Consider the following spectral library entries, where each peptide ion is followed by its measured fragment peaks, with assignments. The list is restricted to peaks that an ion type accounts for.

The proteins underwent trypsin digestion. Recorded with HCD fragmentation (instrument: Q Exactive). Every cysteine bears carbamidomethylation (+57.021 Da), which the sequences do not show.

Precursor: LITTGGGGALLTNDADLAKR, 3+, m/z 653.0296
x=175.120 y=25 y1; x=199.180 y=100 a2; x=216.098 y=8 TGG internal; x=227.175 y=40 b2
x=242.149 y=8 GAL internal; x=487.334 y=13 y4; x=615.331 y=8 y19^3; x=673.401 y=13 y6
x=679.380 y=7 y13^2; x=710.386 y=10 b9-H2O; x=736.400 y=11 y15^2; x=764.909 y=42 y16^2
x=788.429 y=12 y7; x=815.433 y=26 y17^2; x=856.943 y=7 y18-H2O^2; x=865.954 y=64 y18^2
x=902.466 y=24 y8; x=1003.515 y=58 y9; x=1116.602 y=40 y10; x=1229.685 y=17 y11
Reliability: confident

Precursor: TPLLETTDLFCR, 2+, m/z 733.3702
x=102.056 y=8 imm E; x=120.081 y=31 imm F; x=171.113 y=47 a2; x=175.119 y=25 y1
x=199.108 y=40 b2; x=284.197 y=18 a3; x=294.181 y=16 b3-H2O; x=312.192 y=70 b3
x=324.226 y=12 PLL internal; x=397.280 y=15 a4; x=425.279 y=26 b4; x=482.218 y=10 y3
x=536.306 y=8 b5-H2O; x=554.315 y=9 b5; x=595.302 y=25 y4; x=682.847 y=26 y11^2
x=710.324 y=12 y5; x=724.369 y=20 prec-H2O^2; x=811.371 y=22 y6; x=912.423 y=59 y7
x=1041.465 y=100 y8; x=1154.549 y=62 y9; x=1267.635 y=28 y10
Reliability: confident

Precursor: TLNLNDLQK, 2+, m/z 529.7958
x=74.061 y=8 a1; x=84.045 y=3 imm Q-NH3; x=84.081 y=3 imm K-NH3; x=86.097 y=24 imm L/I
x=87.056 y=9 imm N; x=88.040 y=4 imm D; x=101.071 y=10 imm Q; x=129.102 y=6 y1-H2O
x=147.112 y=6 y1; x=187.144 y=100 a2; x=197.128 y=1 b2-H2O; x=200.139 y=3 LN-CO internal
x=201.124 y=4 DL-CO internal; x=215.139 y=24 b2; x=228.135 y=7 LN internal; x=229.118 y=1 DL internal
x=257.160 y=2 y2-H2O; x=258.145 y=2 y2-NH3; x=275.171 y=5 y2; x=329.182 y=7 b3
x=343.160 y=3 LND internal; x=388.256 y=4 y3; x=457.203 y=4 NLND internal; x=503.279 y=4 y4
x=617.326 y=14 y5; x=730.409 y=11 y6; x=827.426 y=9 y7-NH3; x=844.450 y=45 y7
Reliability: confident

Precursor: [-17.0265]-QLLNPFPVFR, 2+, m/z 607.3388
x=84.045 y=4 a1; x=86.097 y=100 imm L/I; x=87.056 y=7 imm N; x=101.071 y=2 imm Q
x=120.081 y=14 imm F; x=158.092 y=2 y1-NH3; x=175.119 y=10 y1; x=197.128 y=8 a2
x=200.139 y=4 LN-CO internal; x=217.134 y=14 PF-CO internal; x=225.123 y=2 b2; x=227.176 y=1 LL internal
x=228.134 y=26 LN internal; x=245.129 y=7 PF internal; x=310.211 y=5 a3; x=322.187 y=4 y2
x=333.190 y=3 y5^2; x=338.207 y=13 b3; x=359.168 y=2 NPF internal; x=381.718 y=13 y6^2
x=421.256 y=2 y3; x=424.256 y=3 a4; x=430.229 y=2 y7-NH3^2; x=438.739 y=2 y7^2
x=452.250 y=10 b4; x=501.281 y=2 y4-NH3; x=518.308 y=52 y4; x=549.304 y=3 b5
x=598.828 y=2 prec-NH3^2; x=665.374 y=10 y5; x=762.428 y=85 y6; x=876.470 y=9 y7
Reliability: confident